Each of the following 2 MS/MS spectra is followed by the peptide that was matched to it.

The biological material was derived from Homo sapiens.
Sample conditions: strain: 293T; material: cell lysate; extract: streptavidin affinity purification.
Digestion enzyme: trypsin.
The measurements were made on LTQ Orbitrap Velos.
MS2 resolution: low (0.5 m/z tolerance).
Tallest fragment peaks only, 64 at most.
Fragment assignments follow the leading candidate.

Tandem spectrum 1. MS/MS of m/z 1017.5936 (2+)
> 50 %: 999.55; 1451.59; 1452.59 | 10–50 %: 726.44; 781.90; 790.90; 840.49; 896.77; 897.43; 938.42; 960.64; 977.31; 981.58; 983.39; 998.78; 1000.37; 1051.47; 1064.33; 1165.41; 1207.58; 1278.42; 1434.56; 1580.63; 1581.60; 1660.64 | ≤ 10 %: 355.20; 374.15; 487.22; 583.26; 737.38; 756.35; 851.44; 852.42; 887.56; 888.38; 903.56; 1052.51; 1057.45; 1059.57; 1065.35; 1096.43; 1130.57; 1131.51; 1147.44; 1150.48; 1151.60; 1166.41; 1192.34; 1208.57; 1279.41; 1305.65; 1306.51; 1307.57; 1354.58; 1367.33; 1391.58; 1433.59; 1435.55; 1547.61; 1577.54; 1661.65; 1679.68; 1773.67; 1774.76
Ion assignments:
b3 355.20
y3 374.15
y4 487.22
y13^2 726.44
y6 737.38
y14-18^2 781.90
y14^2 790.90
y15^2 840.49
y7 851.44
b16^2 887.56
y16^2 896.77
y8 938.42
b9 983.39
y9 1051.47
y9+i 1052.51
b10 1096.43
y10 1150.48
b11-18 1165.41
y11 1207.58
y11+i 1208.57
y12 1354.58
y13-18 1433.59
b13 1434.56
b13+i 1435.55
y13 1451.59
y13+i 1452.59
b14 1547.61
y14 1580.63
y14+i 1581.60
b15 1660.64
b15+i 1661.65
y15 1679.68
First choice: LQLVEPFGVISNHLILNK
P(correct): 0.99
Bonds covered: 15 of 17
Residues the ladder does not order: L1-Q2, N17-K18

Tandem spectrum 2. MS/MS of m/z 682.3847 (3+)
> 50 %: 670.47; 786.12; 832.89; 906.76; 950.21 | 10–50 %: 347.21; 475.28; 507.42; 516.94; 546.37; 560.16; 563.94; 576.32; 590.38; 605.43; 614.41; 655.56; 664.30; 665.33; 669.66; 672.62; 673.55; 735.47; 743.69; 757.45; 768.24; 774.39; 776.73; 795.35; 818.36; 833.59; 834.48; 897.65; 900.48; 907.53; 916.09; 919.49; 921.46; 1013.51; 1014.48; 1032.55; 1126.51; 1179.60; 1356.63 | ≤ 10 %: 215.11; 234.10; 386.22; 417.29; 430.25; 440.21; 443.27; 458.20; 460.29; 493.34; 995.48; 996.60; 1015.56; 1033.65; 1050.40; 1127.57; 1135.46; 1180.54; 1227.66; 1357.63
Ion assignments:
b2 215.11
y2 234.10
y3 347.21
y4-17 458.20
y8^2 460.29
y4 475.28
b9^2 507.42
y9^2 516.94
b5 560.16
b10^2 563.94
y5 576.32
b11-18^2 605.43
b11^2 614.41
b13^2 735.47
y13^2 743.69
b14^2 786.12
y7 818.36
b16-18^2 897.65
b8 900.48
b16^2 906.76
y16^2 916.09
y8 919.49
b17^2 950.21
b9-18 995.48
b9 1013.51
b9+i 1014.48
y9 1032.55
y9+i 1033.65
b10 1126.51
b10+i 1127.57
b11 1227.66
b12 1356.63
b12+i 1357.63
First choice: TLTDELLNILTELTQLSK
P(correct): 0.99
Bonds covered: 12 of 17
Residues the ladder does not order: T1-L2, T3-E5, L6-N8